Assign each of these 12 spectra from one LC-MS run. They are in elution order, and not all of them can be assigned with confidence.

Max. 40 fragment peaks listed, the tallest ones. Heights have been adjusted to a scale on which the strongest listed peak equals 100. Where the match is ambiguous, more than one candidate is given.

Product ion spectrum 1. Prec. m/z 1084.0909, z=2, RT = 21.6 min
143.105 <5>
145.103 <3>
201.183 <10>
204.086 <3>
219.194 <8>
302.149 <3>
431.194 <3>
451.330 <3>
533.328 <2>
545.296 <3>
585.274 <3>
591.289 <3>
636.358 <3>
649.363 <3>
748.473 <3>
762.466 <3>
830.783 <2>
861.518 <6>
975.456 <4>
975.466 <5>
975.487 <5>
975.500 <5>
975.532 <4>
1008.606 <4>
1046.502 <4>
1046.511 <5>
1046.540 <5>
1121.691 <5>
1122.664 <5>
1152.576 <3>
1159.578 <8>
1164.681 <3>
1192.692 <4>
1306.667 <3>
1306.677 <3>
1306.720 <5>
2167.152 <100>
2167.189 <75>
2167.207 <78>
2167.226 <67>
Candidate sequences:
* [iTRAQ8plex]-KSEIVFIAPTGEEISSR (0.90)
Mods: an iTRAQ 8-plex tag on the N-terminus
Error: -7.7 ppm
Labelled peaks:
m/z 431.19: y8-NH3++
m/z 591.29: y5+
m/z 636.36: b9-H2O++
m/z 649.36: b3+
m/z 762.47: b4+
m/z 861.52: b5+
m/z 975.47: y9+
m/z 1008.61: b6+
m/z 1046.51: y10+
m/z 1121.69: b7+
m/z 1159.58: y11+
m/z 1192.69: b8+
m/z 1306.67: y12+
m/z 2167.19: precursor+

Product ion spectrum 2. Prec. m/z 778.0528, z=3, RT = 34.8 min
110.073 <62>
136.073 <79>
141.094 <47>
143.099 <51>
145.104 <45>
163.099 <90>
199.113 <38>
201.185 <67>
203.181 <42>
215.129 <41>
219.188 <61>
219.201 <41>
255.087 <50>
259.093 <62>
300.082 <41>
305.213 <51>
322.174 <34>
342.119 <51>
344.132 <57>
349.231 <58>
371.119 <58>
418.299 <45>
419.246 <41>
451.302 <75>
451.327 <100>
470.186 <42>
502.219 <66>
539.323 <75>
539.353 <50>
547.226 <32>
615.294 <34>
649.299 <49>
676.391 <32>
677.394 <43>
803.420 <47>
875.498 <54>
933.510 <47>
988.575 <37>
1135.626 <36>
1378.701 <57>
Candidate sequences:
* LDDSALIPEDQFLAQHPGPLR (0.90)
Mods: none
Error: -21.1 ppm
Labelled peaks:
m/z 110.07: immonium H
m/z 344.13: b3+
m/z 470.19: internal PEDQ
m/z 502.22: b5+
m/z 539.32: y5+
m/z 615.29: b6+
m/z 676.39: y6+
m/z 875.50: y8+
m/z 988.58: y9+
m/z 1135.63: y10+
m/z 1378.70: y12+

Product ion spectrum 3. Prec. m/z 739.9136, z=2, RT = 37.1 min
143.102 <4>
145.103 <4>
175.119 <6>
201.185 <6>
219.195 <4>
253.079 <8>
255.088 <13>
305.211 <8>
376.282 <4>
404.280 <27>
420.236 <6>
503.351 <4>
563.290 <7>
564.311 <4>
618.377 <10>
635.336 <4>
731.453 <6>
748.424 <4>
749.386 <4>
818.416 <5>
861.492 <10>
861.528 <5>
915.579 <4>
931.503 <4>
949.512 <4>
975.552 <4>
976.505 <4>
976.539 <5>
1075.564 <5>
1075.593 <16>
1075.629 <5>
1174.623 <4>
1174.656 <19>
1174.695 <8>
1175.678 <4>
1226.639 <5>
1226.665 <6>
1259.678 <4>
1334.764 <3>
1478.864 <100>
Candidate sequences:
* [iTRAQ8plex]-VVDLLAPYQ[Deamidated]R (0.95)
Mods: an iTRAQ 8-plex tag on the N-terminus and deamidation on Q9
Error: -21.7 ppm
Labelled peaks:
m/z 175.12: y1+
m/z 305.21: tag ion
m/z 376.28: a1+
m/z 404.28: b1+
m/z 503.35: b2+
m/z 618.38: b3+
m/z 635.34: y5+
m/z 731.45: b4+
m/z 748.42: y6+
m/z 861.49: y7+
m/z 915.58: b6+
m/z 976.51: y8+
m/z 1075.56: y9+
m/z 1175.68: b8+
m/z 1478.86: precursor+

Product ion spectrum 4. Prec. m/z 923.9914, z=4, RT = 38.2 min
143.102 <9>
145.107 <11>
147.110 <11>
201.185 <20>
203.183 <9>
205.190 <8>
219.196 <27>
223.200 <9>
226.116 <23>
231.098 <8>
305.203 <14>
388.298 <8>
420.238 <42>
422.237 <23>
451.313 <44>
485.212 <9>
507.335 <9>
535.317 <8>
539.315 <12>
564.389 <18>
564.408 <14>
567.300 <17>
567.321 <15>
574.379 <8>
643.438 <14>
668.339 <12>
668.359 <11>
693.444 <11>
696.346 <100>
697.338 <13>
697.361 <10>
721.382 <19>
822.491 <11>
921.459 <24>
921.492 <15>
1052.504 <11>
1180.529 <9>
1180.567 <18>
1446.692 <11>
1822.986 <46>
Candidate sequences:
* [iTRAQ8plex]-DFEPQM[Oxidation]Q[Ammonia-loss]PLK[iTRAQ8plex]PPVQLGEVTEEELK[iTRAQ8plex] (0.15)
* [iTRAQ8plex]-DFEPQM[Oxidation]QPLK[iTRAQ8plex]PPVQ[Ammonia-loss]LGEVTEEELK[iTRAQ8plex] (0.15)
Labelled peaks (first sequence):
m/z 226.12: internal PQ
m/z 231.10: internal TE
m/z 420.24: b1+
m/z 422.24: internal PPVQ
m/z 451.31: y1+
m/z 535.32: internal PPVQL
m/z 539.32: a2+
m/z 564.41: y2+
m/z 567.30: b2+
m/z 567.32: y7-H2O++
m/z 643.44: internal PLK[iTRAQ8plex]
m/z 668.36: a3+
m/z 693.44: y3+
m/z 696.35: b3+
m/z 697.34: b3+ isotope
m/z 697.36: b3+ isotope
m/z 822.49: y4+
m/z 921.46: b5+

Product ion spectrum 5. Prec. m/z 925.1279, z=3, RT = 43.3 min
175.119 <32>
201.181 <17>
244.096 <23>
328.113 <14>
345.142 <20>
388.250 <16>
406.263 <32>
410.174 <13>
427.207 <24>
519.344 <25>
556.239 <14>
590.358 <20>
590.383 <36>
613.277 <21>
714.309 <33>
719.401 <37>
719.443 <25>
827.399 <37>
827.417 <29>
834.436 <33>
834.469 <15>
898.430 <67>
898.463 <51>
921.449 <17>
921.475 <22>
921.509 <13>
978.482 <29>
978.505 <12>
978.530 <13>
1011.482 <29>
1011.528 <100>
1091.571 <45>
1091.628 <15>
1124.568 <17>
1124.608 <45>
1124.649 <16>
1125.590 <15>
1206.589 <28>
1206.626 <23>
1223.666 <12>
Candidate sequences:
* [iTRAQ8plex]-TLAEN[Deamidated]SGLDTQDVIIALTGEHDR (0.99)
Mods: an iTRAQ 8-plex tag on the N-terminus and deamidation on N5
Error: -16.8 ppm
Labelled peaks:
m/z 175.12: y1+
m/z 244.10: internal QD
m/z 345.14: internal DTQ
m/z 406.26: b1+
m/z 410.17: y3-NH3+
m/z 427.21: y3+
m/z 519.34: b2+
m/z 556.24: y4+
m/z 590.38: b3+
m/z 613.28: y5+
m/z 714.31: y6+
m/z 719.44: b4+
m/z 827.40: y7+
m/z 834.44: b5+
m/z 898.43: y8+
m/z 898.46: y16++
m/z 921.48: b6+
m/z 978.51: b7+
m/z 1011.53: y9+
m/z 1091.57: b8+
m/z 1124.61: y10+
m/z 1206.63: b9+
m/z 1223.67: y11+

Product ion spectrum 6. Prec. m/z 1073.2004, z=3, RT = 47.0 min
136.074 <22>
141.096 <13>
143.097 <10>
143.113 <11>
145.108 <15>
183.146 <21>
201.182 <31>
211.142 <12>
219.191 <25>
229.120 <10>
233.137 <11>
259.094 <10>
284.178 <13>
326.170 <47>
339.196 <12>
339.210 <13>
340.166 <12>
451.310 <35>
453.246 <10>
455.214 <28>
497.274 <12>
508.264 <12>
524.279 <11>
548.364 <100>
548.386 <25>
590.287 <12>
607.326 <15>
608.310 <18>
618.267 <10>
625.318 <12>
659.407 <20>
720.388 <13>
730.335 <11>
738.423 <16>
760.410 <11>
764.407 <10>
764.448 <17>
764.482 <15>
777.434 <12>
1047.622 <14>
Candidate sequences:
* TAGGPLQITSYDYDAPIDEYGLLSEPK[iTRAQ8plex] (0.90)
Mods: an iTRAQ 8-plex tag on K27
Error: -7.1 ppm
Labelled peaks:
m/z 136.07: immonium Y
m/z 183.15: internal PL-CO
m/z 211.14: internal PL
m/z 229.12: internal ID
m/z 326.17: internal PID
m/z 339.20: internal PLQ
m/z 339.21: y3++
m/z 451.31: y1+
m/z 455.21: internal PIDE
m/z 497.27: b6+
m/z 548.36: y2+
m/z 607.33: b7-H2O+
m/z 608.31: b7-NH3+
m/z 618.27: internal PIDEY
m/z 625.32: b7+
m/z 659.41: y3-H2O+
m/z 720.39: b8-H2O+
m/z 738.42: b8+
m/z 764.45: y4+
m/z 1047.62: y7+

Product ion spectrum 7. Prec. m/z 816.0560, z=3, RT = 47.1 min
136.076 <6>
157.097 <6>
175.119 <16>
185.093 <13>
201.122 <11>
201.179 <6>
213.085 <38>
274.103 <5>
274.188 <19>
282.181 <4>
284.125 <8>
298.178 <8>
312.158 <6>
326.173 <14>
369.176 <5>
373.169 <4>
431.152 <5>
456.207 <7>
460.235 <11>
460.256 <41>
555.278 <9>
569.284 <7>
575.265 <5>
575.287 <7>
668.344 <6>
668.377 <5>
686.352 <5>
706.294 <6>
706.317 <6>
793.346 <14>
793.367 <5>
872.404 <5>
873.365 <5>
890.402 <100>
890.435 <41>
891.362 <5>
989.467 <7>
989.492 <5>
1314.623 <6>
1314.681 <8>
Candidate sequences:
* IGSEVTVVEFAPDIVPSMDGEVR (0.90)
Mods: none
Error: -26.0 ppm
Labelled peaks:
m/z 157.10: internal PS-CO
m/z 175.12: y1+
m/z 185.09: internal PS
m/z 201.12: internal VT
m/z 213.09: internal PD
m/z 274.10: internal GSE
m/z 274.19: y2+
m/z 284.13: internal APD
m/z 326.17: internal PDI
m/z 369.18: b4-H2O+
m/z 373.17: internal GSEV
m/z 431.15: internal PSMD
m/z 460.26: y4+
m/z 569.28: b6-H2O+
m/z 575.29: y5+
m/z 668.38: b7-H2O+
m/z 686.35: b7+
m/z 706.32: y6+
m/z 793.35: y7+
m/z 872.40: y8-H2O+
m/z 873.37: y8-NH3+
m/z 890.40: y8+
m/z 989.47: y9+
m/z 1314.62: y12+

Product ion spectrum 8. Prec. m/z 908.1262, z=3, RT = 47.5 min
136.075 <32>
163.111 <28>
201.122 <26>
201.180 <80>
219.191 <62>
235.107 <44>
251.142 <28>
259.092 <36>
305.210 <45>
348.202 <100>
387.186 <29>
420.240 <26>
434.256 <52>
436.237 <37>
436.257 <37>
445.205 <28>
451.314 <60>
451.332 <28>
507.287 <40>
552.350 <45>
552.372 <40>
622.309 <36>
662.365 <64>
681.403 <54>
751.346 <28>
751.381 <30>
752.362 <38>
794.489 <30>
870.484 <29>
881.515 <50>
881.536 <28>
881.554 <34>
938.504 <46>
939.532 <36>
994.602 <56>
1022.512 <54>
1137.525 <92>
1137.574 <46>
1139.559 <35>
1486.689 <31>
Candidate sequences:
* [iTRAQ8plex]-MAN[Deamidated]ETGLDFSDQILSLETK[iTRAQ8plex] with an M+1 precursor (0.90)
Mods: an iTRAQ 8-plex tag on the N-terminus, deamidation on N3 and an iTRAQ 8-plex tag on K19
Labelled peaks:
m/z 305.21: tag ion
m/z 387.19: internal TGLD
m/z 436.26: b1+
m/z 451.31: y1+
m/z 507.29: b2+
m/z 552.37: y2+
m/z 622.31: b3+
m/z 681.40: y3+
m/z 751.35: b4+
m/z 752.36: b4+ isotope
m/z 794.49: y4+
m/z 881.52: y5+
m/z 994.60: y6+
m/z 1022.51: b7+
m/z 1137.53: b8+
m/z 1486.69: b11+

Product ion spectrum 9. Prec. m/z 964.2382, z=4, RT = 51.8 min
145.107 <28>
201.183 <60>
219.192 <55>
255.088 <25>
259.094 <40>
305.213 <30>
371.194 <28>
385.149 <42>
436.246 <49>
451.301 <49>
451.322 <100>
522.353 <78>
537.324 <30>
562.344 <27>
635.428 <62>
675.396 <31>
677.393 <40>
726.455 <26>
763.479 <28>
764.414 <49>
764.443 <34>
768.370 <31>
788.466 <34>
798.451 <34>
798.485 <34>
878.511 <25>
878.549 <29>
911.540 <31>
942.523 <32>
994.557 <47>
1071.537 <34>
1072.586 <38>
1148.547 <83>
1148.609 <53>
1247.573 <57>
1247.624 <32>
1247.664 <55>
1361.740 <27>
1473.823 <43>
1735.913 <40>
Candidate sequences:
* [iTRAQ8plex]-MLQSPDGDVIITNDGATILEQMDVDN[Deamidated]QIAK[iTRAQ8plex] (0.65)
* [iTRAQ8plex]-MLQSPDGDVIITNDGATILEQMDVDNQIAK[iTRAQ8plex] with an M+1 precursor (0.15)
Labelled peaks (first sequence):
m/z 305.21: tag ion
m/z 371.19: internal LEQ
m/z 436.25: b1+
m/z 451.32: y1+
m/z 522.35: y2+
m/z 635.43: y3+
m/z 677.39: b3+
m/z 763.48: y4+
m/z 764.41: b4+
m/z 878.51: y5+
m/z 1148.55: b8+
m/z 1247.62: b9+
m/z 1473.82: b11+

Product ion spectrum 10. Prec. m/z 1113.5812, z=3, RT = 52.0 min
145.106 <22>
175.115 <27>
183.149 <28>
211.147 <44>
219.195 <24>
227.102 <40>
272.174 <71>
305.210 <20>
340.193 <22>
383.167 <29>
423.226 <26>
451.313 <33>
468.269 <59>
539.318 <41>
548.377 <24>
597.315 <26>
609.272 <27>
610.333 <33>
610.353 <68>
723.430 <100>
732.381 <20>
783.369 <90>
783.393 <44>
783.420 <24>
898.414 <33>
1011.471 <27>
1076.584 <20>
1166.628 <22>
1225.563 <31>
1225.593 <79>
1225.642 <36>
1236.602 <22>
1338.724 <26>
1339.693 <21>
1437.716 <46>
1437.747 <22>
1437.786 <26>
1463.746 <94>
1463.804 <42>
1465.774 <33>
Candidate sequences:
* [iTRAQ8plex]-YAAISQDN[Deamidated]GLVPIVEPEILLDGEHGIDR (0.80)
Labelled peaks:
m/z 175.12: y1+
m/z 183.15: internal PI-CO
m/z 211.15: internal PI
m/z 227.10: internal EP
m/z 305.21: tag ion
m/z 468.27: b1+
m/z 539.32: b2+
m/z 597.32: y5+
m/z 610.33: y11-H2O++
m/z 610.35: b3+
m/z 723.43: b4+
m/z 732.38: y13++
m/z 783.37: y7+
m/z 898.41: y8+
m/z 1011.47: y9+
m/z 1225.59: b9+
m/z 1338.72: b10+
m/z 1437.75: b11+
m/z 1463.75: y13+

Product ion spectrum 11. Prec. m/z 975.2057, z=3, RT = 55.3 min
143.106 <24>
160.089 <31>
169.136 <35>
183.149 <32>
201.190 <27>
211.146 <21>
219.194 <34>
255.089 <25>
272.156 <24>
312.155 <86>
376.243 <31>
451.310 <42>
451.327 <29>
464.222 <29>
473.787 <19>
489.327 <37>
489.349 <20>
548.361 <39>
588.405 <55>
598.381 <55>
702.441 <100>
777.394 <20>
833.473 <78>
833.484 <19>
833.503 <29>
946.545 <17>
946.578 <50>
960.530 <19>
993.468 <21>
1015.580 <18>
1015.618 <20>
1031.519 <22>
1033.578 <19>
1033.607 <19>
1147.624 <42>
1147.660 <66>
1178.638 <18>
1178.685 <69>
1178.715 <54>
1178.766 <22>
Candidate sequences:
* [iTRAQ8plex]-ALVNMISNPVNSTVPIAAEVFK[iTRAQ8plex] with an M+1 precursor (0.60)
* [iTRAQ8plex]-ALVNMISNPVN[Deamidated]STVPIAAEVFK[iTRAQ8plex] (0.25)
Labelled peaks (first sequence):
m/z 376.24: b1+
m/z 451.31: y1+
m/z 489.33: b2+
m/z 588.41: b3+
m/z 598.38: y2+
m/z 702.44: b4+
m/z 833.48: b5+
m/z 946.58: b6+
m/z 1015.58: b7-H2O+
m/z 1033.61: b7+
m/z 1147.66: b8+
m/z 1178.72: y8+

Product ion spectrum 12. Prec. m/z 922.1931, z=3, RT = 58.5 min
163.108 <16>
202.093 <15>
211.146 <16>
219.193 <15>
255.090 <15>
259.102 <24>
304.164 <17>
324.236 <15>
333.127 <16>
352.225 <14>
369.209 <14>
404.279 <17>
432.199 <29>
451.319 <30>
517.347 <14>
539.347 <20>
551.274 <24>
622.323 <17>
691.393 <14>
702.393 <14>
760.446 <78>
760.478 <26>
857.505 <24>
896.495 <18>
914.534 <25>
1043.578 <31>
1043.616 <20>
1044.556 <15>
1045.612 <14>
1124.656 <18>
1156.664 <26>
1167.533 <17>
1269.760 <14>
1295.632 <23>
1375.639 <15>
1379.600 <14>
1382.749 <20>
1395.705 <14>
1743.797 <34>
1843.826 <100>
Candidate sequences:
* [iTRAQ8plex]-VLGGEPGPIADAIILN[Deamidated]AAAALLVSGR with an M+1 precursor (0.90)
Mods: an iTRAQ 8-plex tag on the N-terminus and deamidation on N16
Labelled peaks:
m/z 404.28: b1+
m/z 551.27: internal PGPIAD
m/z 760.45: b5+
m/z 857.51: b6+
m/z 1043.58: y11+
m/z 1124.66: b9+
m/z 1156.66: y12+

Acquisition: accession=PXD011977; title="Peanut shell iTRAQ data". Organism of origin: Arachis hypogaea. Experimental condition: run type: fraction series; material: shell; extract: high-pH reversed-phase peptide fraction; itraq channels: mixed treatment conditions. The protein sample was treated with trypsin for digestion. Measurements were performed with TripleTOF 5600 as the instrument.